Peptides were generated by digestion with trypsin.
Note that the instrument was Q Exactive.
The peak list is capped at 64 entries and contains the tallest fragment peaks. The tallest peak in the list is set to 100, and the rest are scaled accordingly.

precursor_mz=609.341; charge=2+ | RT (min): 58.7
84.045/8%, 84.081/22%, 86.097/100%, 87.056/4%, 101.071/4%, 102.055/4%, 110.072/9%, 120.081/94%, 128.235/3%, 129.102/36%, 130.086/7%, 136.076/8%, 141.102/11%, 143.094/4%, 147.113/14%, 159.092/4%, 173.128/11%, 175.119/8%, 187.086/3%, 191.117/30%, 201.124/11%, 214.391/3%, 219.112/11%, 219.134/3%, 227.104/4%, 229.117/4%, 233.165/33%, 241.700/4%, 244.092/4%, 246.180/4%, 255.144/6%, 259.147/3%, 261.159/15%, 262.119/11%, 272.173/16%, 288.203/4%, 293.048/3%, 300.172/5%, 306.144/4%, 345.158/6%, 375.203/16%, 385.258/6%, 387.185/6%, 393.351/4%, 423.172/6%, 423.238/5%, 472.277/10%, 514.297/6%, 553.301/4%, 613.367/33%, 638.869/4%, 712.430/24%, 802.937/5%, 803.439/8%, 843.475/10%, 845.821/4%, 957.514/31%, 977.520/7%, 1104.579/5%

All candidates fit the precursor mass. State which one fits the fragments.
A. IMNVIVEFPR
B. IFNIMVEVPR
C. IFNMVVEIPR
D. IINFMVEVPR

IFNMVVEIPR, labeled C. A count of matched b and y ions gives 3 for A, 7 for B, 11 for C and 3 for D.

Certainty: confident
Marked peaks:
m/z 84.045: Imm-E-H2O
m/z 86.097: Imm-L/I
m/z 87.056: Imm-N
m/z 102.055: Imm-E
m/z 120.081: Imm-F
m/z 175.119: y1
m/z 201.124: internal-VE-CO
m/z 229.117: internal-VE
m/z 233.165: a2
m/z 255.144: y2-NH3
m/z 261.159: b2
m/z 262.119: internal-FN
m/z 272.173: y2
m/z 345.158: internal-NMV
m/z 375.203: b3
m/z 385.258: y3
m/z 514.297: y4
m/z 613.367: y5
m/z 712.430: y6
m/z 843.475: y7
m/z 957.514: y8
m/z 1104.579: y9